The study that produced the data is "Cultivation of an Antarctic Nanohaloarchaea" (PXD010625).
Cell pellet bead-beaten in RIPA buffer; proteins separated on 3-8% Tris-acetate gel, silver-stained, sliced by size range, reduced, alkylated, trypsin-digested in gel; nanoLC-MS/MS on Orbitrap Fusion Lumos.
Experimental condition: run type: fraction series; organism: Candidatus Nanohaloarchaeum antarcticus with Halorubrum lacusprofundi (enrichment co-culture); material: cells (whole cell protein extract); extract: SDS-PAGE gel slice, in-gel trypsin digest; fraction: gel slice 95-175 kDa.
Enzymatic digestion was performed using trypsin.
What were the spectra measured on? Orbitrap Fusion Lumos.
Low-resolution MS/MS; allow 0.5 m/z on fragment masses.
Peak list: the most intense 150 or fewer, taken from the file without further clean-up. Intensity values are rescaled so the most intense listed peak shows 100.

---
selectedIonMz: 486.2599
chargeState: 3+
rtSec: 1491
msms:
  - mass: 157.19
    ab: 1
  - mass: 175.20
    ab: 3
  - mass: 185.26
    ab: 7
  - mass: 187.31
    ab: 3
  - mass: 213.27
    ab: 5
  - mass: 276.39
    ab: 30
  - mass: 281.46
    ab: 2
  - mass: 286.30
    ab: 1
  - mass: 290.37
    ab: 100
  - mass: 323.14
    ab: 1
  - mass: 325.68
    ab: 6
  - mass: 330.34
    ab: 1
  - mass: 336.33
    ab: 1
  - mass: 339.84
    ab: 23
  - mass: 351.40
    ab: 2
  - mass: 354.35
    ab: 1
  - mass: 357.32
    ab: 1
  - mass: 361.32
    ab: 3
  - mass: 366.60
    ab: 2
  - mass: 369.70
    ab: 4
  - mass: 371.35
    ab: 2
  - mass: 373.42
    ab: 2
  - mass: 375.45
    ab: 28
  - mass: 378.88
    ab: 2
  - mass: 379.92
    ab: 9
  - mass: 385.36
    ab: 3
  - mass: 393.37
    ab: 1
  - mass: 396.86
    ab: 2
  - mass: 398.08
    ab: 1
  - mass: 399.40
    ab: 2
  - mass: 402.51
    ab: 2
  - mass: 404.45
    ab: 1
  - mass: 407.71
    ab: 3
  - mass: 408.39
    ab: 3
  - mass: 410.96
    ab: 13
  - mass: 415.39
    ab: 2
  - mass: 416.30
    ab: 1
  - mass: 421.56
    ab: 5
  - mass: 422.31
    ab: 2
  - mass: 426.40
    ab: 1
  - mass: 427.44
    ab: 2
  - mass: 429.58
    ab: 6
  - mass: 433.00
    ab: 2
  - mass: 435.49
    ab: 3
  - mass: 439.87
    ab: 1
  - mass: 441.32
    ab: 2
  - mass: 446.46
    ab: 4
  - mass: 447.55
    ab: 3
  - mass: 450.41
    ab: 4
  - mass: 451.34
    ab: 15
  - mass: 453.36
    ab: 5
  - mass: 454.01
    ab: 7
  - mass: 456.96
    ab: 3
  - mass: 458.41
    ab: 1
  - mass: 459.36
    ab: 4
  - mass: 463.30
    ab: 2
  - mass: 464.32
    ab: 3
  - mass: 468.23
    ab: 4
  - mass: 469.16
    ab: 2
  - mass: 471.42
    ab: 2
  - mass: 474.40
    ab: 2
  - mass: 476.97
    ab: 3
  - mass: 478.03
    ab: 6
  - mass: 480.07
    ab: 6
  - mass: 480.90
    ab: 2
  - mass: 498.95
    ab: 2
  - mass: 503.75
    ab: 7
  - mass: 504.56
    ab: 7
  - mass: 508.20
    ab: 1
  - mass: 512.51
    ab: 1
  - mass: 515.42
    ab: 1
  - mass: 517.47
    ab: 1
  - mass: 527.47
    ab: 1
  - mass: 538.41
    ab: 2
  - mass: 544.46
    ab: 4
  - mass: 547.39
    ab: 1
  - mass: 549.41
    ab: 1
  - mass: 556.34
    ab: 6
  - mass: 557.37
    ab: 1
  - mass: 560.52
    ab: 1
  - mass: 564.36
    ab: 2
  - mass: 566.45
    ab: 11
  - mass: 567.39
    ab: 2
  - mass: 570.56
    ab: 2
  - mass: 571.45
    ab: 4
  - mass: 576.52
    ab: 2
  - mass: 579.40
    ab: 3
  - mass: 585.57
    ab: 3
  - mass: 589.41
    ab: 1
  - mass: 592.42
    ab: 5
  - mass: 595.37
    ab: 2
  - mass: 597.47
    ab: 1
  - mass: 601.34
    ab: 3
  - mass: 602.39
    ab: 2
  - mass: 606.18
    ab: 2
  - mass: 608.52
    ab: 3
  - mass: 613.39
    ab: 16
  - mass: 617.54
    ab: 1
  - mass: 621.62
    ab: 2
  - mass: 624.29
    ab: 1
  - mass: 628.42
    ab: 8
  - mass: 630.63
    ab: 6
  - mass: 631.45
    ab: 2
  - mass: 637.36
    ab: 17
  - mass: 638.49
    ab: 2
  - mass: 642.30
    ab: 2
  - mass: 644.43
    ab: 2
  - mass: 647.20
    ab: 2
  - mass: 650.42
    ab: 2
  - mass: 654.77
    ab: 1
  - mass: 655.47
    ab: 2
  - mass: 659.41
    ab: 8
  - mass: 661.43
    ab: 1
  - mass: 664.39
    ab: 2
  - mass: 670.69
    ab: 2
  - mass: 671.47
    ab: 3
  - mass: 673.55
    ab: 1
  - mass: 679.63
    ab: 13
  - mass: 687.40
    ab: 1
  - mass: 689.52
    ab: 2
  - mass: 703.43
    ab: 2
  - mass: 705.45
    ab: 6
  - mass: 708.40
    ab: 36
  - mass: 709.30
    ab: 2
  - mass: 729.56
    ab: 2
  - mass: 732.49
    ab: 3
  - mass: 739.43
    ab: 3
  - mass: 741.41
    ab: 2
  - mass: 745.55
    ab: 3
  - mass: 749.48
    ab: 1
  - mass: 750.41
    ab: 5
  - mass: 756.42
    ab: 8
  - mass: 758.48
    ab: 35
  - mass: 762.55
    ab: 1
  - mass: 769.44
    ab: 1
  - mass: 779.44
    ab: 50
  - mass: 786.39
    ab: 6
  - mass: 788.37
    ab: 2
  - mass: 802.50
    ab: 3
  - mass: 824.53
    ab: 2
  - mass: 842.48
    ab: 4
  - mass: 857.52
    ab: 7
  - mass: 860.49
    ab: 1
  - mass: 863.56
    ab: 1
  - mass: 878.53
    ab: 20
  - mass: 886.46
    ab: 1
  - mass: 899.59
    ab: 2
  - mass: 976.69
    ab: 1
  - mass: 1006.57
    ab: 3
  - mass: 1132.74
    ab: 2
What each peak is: y1 +R 175.20, y3 +YL 451.34, y4 +D 566.45, y5 +A 637.36, y6 +A 708.40, y7 +A 779.44, y8 +V 878.53, y10²⁺ +EH[+57.0215] 601.34, y11²⁺ +R 679.63, b3 +VRE 385.36, b4 +H[+57.0215] 579.40, b4²⁺ 290.37, b5²⁺ +V 339.84, b6²⁺ +A 375.45, b7²⁺ +A 410.96, b9 +AD 1006.57, b9²⁺ 503.75, b7-H2O 802.50, y4 isotope 567.39, y5 isotope 638.49, y6 isotope 709.30
Suggested sequence: VREH[+57.0215]VAAADYLR [0.75]; alternatively VRE[+57.0215]HVAAADYLR [0.10]